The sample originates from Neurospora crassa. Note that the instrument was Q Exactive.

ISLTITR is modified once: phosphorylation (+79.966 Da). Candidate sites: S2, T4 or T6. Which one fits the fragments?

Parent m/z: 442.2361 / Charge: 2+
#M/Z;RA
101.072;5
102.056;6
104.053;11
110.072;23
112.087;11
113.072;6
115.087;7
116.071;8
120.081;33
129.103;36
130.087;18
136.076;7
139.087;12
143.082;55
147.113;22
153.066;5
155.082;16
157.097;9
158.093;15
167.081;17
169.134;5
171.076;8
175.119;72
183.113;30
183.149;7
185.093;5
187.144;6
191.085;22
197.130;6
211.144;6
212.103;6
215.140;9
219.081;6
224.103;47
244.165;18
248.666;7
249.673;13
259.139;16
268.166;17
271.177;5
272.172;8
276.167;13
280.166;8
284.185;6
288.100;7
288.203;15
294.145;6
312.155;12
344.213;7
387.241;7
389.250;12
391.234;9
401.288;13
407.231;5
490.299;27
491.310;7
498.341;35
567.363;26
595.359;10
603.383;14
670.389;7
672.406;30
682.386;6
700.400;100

The site turns out to be S2: IS[+79.9663]LTITR. y4 at 490.299 and y5 at 603.383 can be matched with the modification on S2, but not with it on T4. Ion evidence (y2 at 276.167, y4 at 490.299 and y5 at 603.383) fits S2, not T6.

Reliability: high
Identified fragments: imm R-NH3 (112.09), y1-NH3 (158.09), y1 (175.12), b2-H3PO4 (183.11), y2-NH3 (259.14), y2 (276.17), y3 (389.25), y4 (490.30), y4 M+1 (491.31), y5 (603.38), y6-H3PO4 (672.41)